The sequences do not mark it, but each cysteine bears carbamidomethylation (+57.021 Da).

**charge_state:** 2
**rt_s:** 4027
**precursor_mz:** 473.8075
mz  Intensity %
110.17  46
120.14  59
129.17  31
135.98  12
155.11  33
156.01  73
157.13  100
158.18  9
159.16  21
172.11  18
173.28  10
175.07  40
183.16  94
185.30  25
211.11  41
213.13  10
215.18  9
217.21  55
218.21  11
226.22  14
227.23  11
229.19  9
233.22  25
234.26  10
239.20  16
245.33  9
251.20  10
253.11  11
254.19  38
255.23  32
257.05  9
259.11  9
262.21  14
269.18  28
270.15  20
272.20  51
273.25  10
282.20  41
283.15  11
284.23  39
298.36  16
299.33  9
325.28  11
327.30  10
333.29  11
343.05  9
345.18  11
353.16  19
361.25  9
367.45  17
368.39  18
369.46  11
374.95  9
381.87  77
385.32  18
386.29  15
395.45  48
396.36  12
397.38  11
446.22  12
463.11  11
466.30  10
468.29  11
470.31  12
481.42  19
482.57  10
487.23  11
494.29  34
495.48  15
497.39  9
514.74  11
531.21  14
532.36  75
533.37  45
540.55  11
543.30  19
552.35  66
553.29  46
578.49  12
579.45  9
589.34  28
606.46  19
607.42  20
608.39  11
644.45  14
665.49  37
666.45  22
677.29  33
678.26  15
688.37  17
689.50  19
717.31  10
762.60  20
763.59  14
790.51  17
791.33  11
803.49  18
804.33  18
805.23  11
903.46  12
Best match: ALPLALVLH
Estimated confidence: near certain, 99%
Chemical formula: C46H79N11O10 | Calculated monoisotopic mass: 945.6011 Da | Explained intensity: 26% | Protein match: Thymidine phosphorylase (TYMP, P19971) | Taxon: Homo sapiens | Neutral mass: 945.600 Da | Peptide ends: one end was not made by the enzyme | Order not shown by the fragments: A1-L2
Matched peaks: 156.01 -> y1+; 269.18 -> y2+; 368.39 -> y3+; 481.42 -> y4+; 552.35 -> y5+; 665.49 -> y6+; 762.60 -> y7+; 381.87 -> y7++; 282.20 -> b3+; 466.30 -> b5+; 251.20 -> y2-H2O+; 157.13 -> a2+; 254.19 -> a3+; 110.17 -> Imm-H

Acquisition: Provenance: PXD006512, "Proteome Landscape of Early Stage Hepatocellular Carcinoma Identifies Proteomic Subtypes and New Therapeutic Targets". The sample derives from Homo sapiens. Proteins were cut into peptides with trypsin. Spectra were acquired by HCD fragmentation; the instrument was Orbitrap Fusion. The fragment scans are low resolution (about ±0.5 m/z).